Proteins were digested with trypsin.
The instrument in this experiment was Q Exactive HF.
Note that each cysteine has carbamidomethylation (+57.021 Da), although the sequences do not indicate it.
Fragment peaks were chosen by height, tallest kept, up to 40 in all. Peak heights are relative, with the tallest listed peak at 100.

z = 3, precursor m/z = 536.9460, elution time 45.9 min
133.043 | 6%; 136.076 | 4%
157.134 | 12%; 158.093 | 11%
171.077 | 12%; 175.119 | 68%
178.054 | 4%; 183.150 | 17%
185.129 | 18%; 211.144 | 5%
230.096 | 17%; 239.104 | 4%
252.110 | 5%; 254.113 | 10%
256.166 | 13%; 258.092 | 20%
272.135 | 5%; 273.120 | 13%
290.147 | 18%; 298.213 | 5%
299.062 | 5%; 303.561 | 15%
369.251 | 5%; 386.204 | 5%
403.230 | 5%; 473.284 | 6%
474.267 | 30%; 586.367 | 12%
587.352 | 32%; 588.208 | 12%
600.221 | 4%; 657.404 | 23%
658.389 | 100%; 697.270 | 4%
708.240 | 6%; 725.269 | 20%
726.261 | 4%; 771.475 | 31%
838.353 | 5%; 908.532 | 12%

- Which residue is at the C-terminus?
  R (arginine).

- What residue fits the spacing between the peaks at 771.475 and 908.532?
  The residue mass of histidine (H) is 137.059, which matches the gap of 137.057.

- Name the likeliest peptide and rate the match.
  LPCSENHLALALN(+0.98)R
Estimated probability: 99%

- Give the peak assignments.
  175.12 = y1, 290.15 = y2, 403.23 = y3, 474.27 = y4, 587.35 = y5, 658.39 = y6, 771.48 = y7, 908.53 = y8, 211.14 = b2, 838.35 = b7, 158.09 = y1-NH3, 272.14 = y2-H2O, 273.12 = y2-NH3, 386.20 = y3-NH3, 183.15 = a2, 157.13 = internal LA-CO, 185.13 = internal LA, 230.10 = internal PC-CO, 252.11 = internal NH, 256.17 = internal ALA, 258.09 = internal PC, 298.21 = internal LAL, 369.25 = internal LALA, 588.21 = internal PCSEN, 725.27 = internal PCSENH, 133.04 = imm. C(cam)

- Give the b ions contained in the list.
  b2 and b7.

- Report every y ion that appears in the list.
  y1, y2, y3, y4, y5, y6, y7 and y8.

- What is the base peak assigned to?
  The m/z 658.389 peak is y6, meaning the last 6 residues (ALALNR), charge 1+.